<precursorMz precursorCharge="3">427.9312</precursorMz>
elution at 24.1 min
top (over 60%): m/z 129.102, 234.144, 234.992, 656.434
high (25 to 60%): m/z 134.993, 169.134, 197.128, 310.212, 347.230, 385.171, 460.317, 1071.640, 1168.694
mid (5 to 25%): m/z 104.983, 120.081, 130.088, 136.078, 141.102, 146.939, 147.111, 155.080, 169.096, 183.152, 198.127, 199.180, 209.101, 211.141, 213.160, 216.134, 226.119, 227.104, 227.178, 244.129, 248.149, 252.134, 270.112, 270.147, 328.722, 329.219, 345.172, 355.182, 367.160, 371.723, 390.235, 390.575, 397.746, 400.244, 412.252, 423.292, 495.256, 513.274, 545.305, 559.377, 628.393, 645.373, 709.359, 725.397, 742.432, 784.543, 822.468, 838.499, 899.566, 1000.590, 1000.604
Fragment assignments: 147.11 y1, 234.14 y2, 347.23 y3, 460.32 y4, 559.38 y5, 656.43 y6, 328.72 y6++, 784.54 y7, 899.57 y8, 1000.60 y9, 1071.64 y10, 1168.69 y11, 390.24 y11+++, 211.14 b2, 822.47 b8, 129.10 y1-H2O, 130.09 y1-NH3, 216.13 y2-H2O, 329.22 y3-H2O, 183.15 a2, 310.21 int(PVL), 385.17 int(PATD)
Putative peptide: LPATDKPVLLSK, probability 99%
Elemental formula: C59H104N14O17; Matched intensity: 51%; Cleavages seen: 11 of 11; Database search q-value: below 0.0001; Organism: Oryctolagus cuniculus; Neutral mass: 1280.772 Da; Stretches of unproven order: none

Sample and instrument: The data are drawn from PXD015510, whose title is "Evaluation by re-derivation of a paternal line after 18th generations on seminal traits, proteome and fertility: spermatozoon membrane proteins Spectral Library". The analysed material came from Oryctolagus cuniculus cuniculus. The study asks whether 18 generations of selection for daily growth in a paternal rabbit line changed seminal traits, seminal plasma and sperm proteome, and fertility, comparing two groups re-derived from vitrified embryos. This dataset is the spectral library for spermatozoon membrane proteins, built from a pool of all membrane samples. Sample conditions: strain: paternal line R; material: spermatozoa. Protease used: trypsin. Instrument of acquisition: TripleTOF 5600.